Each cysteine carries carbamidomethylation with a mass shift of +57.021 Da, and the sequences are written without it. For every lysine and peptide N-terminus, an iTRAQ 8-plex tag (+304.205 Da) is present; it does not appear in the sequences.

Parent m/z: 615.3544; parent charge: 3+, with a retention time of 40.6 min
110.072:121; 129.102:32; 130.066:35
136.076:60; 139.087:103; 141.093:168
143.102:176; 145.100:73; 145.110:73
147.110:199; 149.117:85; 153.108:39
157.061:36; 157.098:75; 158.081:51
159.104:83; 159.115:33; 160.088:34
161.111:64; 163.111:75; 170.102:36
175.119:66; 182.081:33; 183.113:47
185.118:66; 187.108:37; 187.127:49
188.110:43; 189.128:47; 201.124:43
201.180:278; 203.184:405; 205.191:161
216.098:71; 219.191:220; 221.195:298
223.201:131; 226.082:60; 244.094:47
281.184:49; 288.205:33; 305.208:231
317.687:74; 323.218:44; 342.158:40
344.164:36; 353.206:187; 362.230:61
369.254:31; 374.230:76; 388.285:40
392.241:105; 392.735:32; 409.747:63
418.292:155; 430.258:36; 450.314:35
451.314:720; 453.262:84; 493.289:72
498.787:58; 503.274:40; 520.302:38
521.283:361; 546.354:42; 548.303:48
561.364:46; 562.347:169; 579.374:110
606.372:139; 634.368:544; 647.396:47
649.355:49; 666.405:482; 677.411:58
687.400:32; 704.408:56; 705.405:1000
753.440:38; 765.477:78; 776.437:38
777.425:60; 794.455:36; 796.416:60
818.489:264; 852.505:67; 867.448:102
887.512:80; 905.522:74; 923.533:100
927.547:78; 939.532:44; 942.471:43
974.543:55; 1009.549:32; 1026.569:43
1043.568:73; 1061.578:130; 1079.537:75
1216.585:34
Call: SELALSSSVSQK (confidence 0.99)
Mods: only the fixed ones
Chemical formula: C65[13C]14H138N20[15N]2O27
Calculated monoisotopic mass: 1843.0512 Da
Intensity explained: 45%
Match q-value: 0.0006
Residues the ladder does not order: none
Explained peaks:
- 183.11: internal-LS-H2O
- 187.11: internal-SV
- 201.12: internal-LS
- 216.10: internal-SQ
- 392.24: b1
- 451.31: y1
- 493.29: a2
- 503.27: b2-H2O
- 521.28: b2
- 561.36: y2-H2O
- 562.35: y2-NH3
- 579.37: y2
- 606.37: a3
- 634.37: b3
- 666.41: y3
- 677.41: a4
- 687.40: b4-H2O
- 705.41: b4
- 765.48: y4
- 818.49: b5
- 852.51: y5
- 887.51: b6-H2O
- 905.52: b6
- 939.53: y6
- 974.54: b7-H2O
- 1009.55: y7-NH3
- 1026.57: y7
- 1061.58: b8-H2O

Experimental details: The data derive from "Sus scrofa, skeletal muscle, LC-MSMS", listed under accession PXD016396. The sample analysed here came from Sus scrofa domesticus. Recorded for this sample: run type: fraction series; strain: Duroc x Landrace x Large White crossbred; material: longissimus dorsi skeletal muscle; multiplexed diets: control (1.31% lysine), lysine deficiency (0.83% lysine), lysine rescue, pooled reference; fraction: 14. Cleaved with trypsin. Precursors were fragmented using HCD; instrument: Orbitrap Fusion.